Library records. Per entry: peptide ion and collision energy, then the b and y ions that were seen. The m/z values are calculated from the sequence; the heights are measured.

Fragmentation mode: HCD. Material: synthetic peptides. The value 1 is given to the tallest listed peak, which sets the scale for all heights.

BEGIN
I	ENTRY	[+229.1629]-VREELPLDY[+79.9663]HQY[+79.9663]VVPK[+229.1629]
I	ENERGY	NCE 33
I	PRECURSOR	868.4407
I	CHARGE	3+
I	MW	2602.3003
[329.24] 0.040 b(1)
[376.28] 0.170 y(1)
[473.33] 1.000 y(2)
[485.34] 0.030 b(2)
[521.78] 0.030 y(6)++
[572.40] 0.240 y(3)
[590.31] 0.160 y(7)++
[591.34] 0.270 b(8)++
[614.38] 0.040 b(3)
[671.47] 0.140 y(4)
[711.82] 0.350 y(8)++
[712.85] 0.100 b(9)++
[743.42] 0.130 b(4)
[769.34] 0.080 y(9)++
[781.38] 0.130 b(10)++
[845.41] 0.210 b(11)++
[856.51] 0.210 b(5)
[874.41] 0.180 y(11)++
[914.49] 0.120 y(5)
[930.95] 0.040 y(12)++
[966.93] 0.200 b(12)++
[1016.46] 0.140 b(13)++
[1066.00] 0.100 b(14)++
[1181.67] 0.250 b(8)
[1424.70] 0.050 b(9)
END

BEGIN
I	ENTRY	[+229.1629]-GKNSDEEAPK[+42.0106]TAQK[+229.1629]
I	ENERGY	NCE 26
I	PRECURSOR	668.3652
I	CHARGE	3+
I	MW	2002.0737
[338.71] 0.020 y(4)++
[376.28] 0.100 y(1)
[415.29] 0.030 b(2)
[430.72] 0.010 b(6)++
[472.29] 1.000 y(6)++
[495.24] 0.050 b(7)++
[504.33] 0.150 y(2)
[507.81] 0.140 y(7)++
[530.76] 0.190 b(8)++
[575.37] 0.150 y(3)
[579.29] 0.040 b(9)++
[616.36] 0.010 b(4)
[664.34] 0.100 b(10)++
[676.42] 0.230 y(4)
[714.86] 0.100 b(11)++
[731.39] 0.030 b(5)
[750.38] 0.040 b(12)++
[814.41] 0.030 b(13)++
[846.52] 0.030 y(5)
[860.43] 0.020 b(6)
[943.58] 0.350 y(6)
[989.47] 0.090 b(7)
[1014.61] 0.020 y(7)
[1060.51] 0.410 b(8)
END

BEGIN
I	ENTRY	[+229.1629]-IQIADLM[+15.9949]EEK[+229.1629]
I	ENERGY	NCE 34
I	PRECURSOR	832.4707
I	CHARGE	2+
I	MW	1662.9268
[343.25] 0.730 b(1)
[376.28] 0.540 y(1)
[471.31] 0.680 b(2)
[505.32] 0.340 y(2)
[584.40] 0.430 b(3)
[634.36] 0.240 y(3)
[655.43] 0.280 b(4)
[770.46] 1.000 b(5)
[781.40] 0.100 y(4)
[883.55] 0.230 b(6)
[894.48] 0.210 y(5)
[1009.51] 0.090 y(6)
[1030.58] 0.040 b(7)
[1080.54] 0.170 y(7)
[1159.62] 0.060 b(8)
[1193.63] 0.100 y(8)
[1288.67] 0.080 b(9)
[1321.69] 0.150 y(9)
END